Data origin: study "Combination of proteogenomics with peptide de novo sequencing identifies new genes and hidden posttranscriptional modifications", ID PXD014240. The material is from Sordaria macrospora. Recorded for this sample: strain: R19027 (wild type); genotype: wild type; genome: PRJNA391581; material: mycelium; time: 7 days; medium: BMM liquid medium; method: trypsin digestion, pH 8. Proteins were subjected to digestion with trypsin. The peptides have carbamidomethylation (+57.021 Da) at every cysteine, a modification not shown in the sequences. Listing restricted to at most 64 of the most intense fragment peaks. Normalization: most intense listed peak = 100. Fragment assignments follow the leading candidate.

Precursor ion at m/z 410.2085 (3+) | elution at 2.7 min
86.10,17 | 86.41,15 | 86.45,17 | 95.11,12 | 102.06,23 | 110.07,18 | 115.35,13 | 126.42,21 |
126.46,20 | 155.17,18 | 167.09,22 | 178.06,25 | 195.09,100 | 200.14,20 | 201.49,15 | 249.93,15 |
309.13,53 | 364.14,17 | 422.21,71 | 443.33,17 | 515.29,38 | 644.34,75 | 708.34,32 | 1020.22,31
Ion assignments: 195.09: b2 | 644.34: y5-CH4SO | 422.21: b4 | 309.13: b3 | 515.29: y4-CH4SO | 708.34: y5 | 102.06: E immonium | 167.09: a2 | 110.07: H immonium | 86.10: L/I immonium
Best match: GHNLVEEM(ox)RK
P(correct): 90%
Monoisotopic mass: 1227.6030 Da; Error: +0.5 ppm; Share of listed intensity explained: 64%; Bond coverage: 4 of 9; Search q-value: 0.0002; From protein: Kinase (SMACR_01035, A0A8S8ZUU4); Precursor neutral mass: 1227.604 Da